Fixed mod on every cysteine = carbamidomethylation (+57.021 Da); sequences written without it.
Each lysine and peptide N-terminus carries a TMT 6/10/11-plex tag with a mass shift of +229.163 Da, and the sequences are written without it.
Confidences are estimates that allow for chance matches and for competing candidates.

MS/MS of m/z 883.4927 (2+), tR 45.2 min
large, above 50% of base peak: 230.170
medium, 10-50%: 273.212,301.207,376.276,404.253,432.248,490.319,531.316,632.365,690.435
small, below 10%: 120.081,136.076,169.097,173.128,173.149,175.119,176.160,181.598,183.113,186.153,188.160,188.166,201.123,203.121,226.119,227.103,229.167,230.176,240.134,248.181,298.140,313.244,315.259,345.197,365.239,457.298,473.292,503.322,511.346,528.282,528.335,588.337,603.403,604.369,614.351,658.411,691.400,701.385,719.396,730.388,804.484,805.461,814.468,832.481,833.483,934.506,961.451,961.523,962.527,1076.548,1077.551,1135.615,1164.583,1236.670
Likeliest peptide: AMVTSLEDSLNK
Reliability: high
Close rivals: none
PTMs: only the fixed ones | Monoisotopic mass: 1764.9697 Da | Error: +0.6 ppm | Share of listed intensity explained: 75% | Backbone bonds with an ion: 11 of 11 | Protein: Nucleoprotein TPR (Tpr, F1MA98) | Neutral mass: 1764.971 Da
Fragment matches: 376.276 y1, 490.319 y2, 603.403 y3, 690.435 y4, 805.461 y5, 934.506 y6, 301.207 b1, 432.248 b2, 531.316 b3, 632.365 b4, 719.396 b5, 832.481 b6, 961.523 b7, 1076.548 b8, 473.292 y2-NH3, 614.351 b4-H2O, 701.385 b5-H2O, 814.468 b6-H2O, 273.212 a1, 404.253 a2, 503.322 a3, 604.369 a4, 691.400 a5, 804.484 a6, 173.128 VT-CO internal, 183.113 VT-H2O internal, 201.123 VT internal, 230.170 whole tag

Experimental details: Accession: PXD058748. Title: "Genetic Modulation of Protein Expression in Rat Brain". The sample was sourced from Rattus norvegicus. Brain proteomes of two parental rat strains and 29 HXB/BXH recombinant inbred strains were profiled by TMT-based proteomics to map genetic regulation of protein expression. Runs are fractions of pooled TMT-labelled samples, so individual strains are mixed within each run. The protease used was trypsin. Acquired on Orbitrap Fusion with HCD.